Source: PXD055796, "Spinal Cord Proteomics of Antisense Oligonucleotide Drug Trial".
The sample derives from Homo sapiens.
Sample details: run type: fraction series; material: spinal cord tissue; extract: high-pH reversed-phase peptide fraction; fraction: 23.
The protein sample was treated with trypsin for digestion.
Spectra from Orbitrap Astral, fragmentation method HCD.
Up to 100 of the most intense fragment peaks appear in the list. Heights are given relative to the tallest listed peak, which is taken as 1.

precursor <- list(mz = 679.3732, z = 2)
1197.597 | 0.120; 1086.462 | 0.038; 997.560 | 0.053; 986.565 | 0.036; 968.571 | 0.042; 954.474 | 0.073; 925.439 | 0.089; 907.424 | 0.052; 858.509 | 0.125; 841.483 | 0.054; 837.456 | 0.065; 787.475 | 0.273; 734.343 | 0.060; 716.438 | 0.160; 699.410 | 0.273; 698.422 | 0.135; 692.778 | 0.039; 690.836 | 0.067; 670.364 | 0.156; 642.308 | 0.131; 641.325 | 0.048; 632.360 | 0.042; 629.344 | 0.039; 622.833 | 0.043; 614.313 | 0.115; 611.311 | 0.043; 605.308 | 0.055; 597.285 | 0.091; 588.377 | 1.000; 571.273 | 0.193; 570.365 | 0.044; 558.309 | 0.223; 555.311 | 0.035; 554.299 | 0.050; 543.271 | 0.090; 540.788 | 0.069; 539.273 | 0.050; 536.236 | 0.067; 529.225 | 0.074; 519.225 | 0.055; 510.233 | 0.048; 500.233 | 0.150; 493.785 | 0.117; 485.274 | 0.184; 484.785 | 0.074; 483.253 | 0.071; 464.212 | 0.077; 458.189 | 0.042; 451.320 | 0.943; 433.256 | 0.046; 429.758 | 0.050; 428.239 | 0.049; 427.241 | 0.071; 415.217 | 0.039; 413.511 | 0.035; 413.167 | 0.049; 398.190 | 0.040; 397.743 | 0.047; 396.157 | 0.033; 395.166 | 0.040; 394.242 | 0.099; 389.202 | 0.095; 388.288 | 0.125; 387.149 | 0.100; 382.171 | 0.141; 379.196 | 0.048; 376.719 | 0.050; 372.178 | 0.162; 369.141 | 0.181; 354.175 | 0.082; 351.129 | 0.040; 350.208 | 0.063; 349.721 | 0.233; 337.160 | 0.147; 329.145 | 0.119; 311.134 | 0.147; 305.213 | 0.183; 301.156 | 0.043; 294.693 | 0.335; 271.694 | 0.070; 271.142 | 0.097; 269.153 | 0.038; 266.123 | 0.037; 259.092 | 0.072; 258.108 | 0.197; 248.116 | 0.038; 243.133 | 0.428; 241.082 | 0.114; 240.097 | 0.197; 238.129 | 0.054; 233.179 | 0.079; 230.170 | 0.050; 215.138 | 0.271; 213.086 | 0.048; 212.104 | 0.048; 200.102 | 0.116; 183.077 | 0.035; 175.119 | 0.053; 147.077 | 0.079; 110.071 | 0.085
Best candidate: LEEQAAQHK(+304.21) (0.99)
Formula: C52[13C]7H97N15[15N]2O19; Calculated monoisotopic mass: 1356.7322 Da; Backbone bonds with an ion: 8 of 8; Observed mass: 1356.732 Da; Residues the ladder does not order: none
Peak identities:
ion	m/z
imm(H)	110.071
int QA	200.102
a2	215.138
int QH-CO	238.129
int EQ-H2O	240.097
int EE-H2O	241.082
b2	243.133
int EQ	258.108
int EE	259.092
int QH	266.123
int QAA	271.142
intact tag	305.213
int EQA-H2O	311.134
int EQA	329.145
int AQH	337.160
int EEQ-H2O	369.141
b3	372.178
int EEQ	387.149
y4 2+	394.242
y5 2+	429.758
y1	451.320
int EEQA	458.189
y6-NH3 2+	485.274
y6 2+	493.785
b4	500.233
y7 2+	558.309
y2-H2O	570.365
b5	571.273
y2	588.377
y8-NH3 2+	614.313
y8 2+	622.833
b6	642.308
p-H2O 2+	670.364
y3-H2O	698.422
y3-NH3	699.410
y3	716.438
y4	787.475
y5-NH3	841.483
y5	858.509
b8	907.424
y6	986.565